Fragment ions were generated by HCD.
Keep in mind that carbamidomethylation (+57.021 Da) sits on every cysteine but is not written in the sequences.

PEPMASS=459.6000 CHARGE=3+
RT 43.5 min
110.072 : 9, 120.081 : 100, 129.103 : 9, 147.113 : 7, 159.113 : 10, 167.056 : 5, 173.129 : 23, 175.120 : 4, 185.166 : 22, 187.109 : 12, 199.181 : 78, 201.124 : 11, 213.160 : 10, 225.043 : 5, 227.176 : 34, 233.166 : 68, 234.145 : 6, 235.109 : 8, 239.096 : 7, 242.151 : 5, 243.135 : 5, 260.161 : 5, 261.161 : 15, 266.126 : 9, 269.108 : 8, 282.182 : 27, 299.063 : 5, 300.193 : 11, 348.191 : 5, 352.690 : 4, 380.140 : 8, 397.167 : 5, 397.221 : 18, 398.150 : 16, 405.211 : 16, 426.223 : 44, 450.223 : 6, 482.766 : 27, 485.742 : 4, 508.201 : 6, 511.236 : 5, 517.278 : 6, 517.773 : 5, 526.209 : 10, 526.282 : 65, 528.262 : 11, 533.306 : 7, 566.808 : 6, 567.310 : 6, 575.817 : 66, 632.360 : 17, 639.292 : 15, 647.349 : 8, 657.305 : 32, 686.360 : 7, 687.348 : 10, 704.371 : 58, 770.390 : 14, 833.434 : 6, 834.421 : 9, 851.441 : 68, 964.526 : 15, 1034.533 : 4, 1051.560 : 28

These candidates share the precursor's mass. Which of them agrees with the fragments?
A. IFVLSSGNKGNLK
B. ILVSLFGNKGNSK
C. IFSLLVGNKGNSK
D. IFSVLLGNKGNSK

B, peptide ILVSLFGNKGNSK.

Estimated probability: 0.90
Fragment annotation: 120.081 [immonium F] | 129.103 [y1-H2O] | 147.113 [y1] | 159.113 [int VS-CO] | 173.129 [int SL-CO] | 185.166 [int LV-CO] | 187.109 [int VS] | 199.181 [a2] | 201.124 [int SL] | 213.160 [int LV] | 227.176 [b2] | 233.166 [int LF-CO] | 234.145 [y2] | 261.161 [int LF] | 282.182 [int LVS-H2O] | 300.193 [int LVS] | 348.191 [y3] | 352.690 [y7++] | 405.211 [y4] | 426.223 [y8++] | 482.766 [y9++] | 517.278 [y10-H2O++] | 517.773 [y10-NH3++] | 526.282 [y10++] | 533.306 [y5] | 566.808 [y11-H2O++] | 567.310 [y11-H2O++ M+1] | 575.817 [y11++] | 632.360 [y12++] | 647.349 [y6] | 686.360 [y7-H2O] | 687.348 [y7-NH3] | 704.371 [y7] | 833.434 [y8-H2O] | 834.421 [y8-NH3] | 851.441 [y8] | 964.526 [y9] | 1034.533 [y10-NH3] | 1051.560 [y10]